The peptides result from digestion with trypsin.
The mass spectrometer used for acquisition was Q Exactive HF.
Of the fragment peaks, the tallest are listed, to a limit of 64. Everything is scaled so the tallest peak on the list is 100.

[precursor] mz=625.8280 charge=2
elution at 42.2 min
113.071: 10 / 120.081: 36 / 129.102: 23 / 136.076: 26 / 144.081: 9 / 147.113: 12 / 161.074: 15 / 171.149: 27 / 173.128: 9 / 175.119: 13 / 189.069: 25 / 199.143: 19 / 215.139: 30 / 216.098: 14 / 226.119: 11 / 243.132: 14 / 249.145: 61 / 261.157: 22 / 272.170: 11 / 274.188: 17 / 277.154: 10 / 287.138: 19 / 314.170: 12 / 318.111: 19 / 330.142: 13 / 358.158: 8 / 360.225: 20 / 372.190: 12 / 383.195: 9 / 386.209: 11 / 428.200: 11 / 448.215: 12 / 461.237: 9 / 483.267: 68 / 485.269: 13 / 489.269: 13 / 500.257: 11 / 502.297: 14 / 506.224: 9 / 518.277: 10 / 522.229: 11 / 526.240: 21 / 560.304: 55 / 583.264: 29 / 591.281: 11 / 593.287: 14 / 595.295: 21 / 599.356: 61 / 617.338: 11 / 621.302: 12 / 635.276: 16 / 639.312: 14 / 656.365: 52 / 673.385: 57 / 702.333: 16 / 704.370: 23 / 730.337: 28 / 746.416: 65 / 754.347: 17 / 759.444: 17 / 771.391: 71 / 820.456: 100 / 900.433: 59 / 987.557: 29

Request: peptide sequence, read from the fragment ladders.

The neutral mass calculated from the precursor m/z 625.8280 and charge 2+ is 1249.641 Da.

y ions, from the C-terminus, starting at water plus a proton (19.018):
y1 147.113: +128.095 = K
y2 261.157: +114.044 = N
y3 360.225: +99.068 = V
y4 489.269: +129.044 = E
y5 560.304: +71.035 = A
y6 673.385: +113.081 = L/I
y7 820.456: +147.071 = F
MH+ exceeds the last y ion by 430.19, corresponding to an unresolved gap

b series read N-terminus first; origin at a proton (1.007):
b2 189.069: +188.062 = a gap that fits G + M, or S + T (order open)
b3 318.111: +129.042 = E

Joining the ladders at b 318.111 and y 820.456: 113.09 = L/I

That gives (188.062 Da)ELFLAEVNK; these steps do not settle the rest. L = Leu or Ile.

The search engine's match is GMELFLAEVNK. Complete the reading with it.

188.062 Da is GM, whose residues add up to 188.062.
The whole peptide comes to 1249.638 Da, against 1249.641 measured.

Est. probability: 99%
Fragment ions:
| m/z | ion |
|---|---|
| 120.081 | imm F |
| 129.102 | y1-H2O |
| 147.113 | y1 |
| 161.074 | a2 |
| 189.069 | b2 |
| 261.157 | y2 |
| 314.170 | internal LAE |
| 318.111 | b3 |
| 360.225 | y3 |
| 461.237 | internal FLAE |
| 489.269 | y4 |
| 560.304 | y5 |
| 656.365 | y6-NH3 |
| 673.385 | y6 |
| 820.456 | y7 |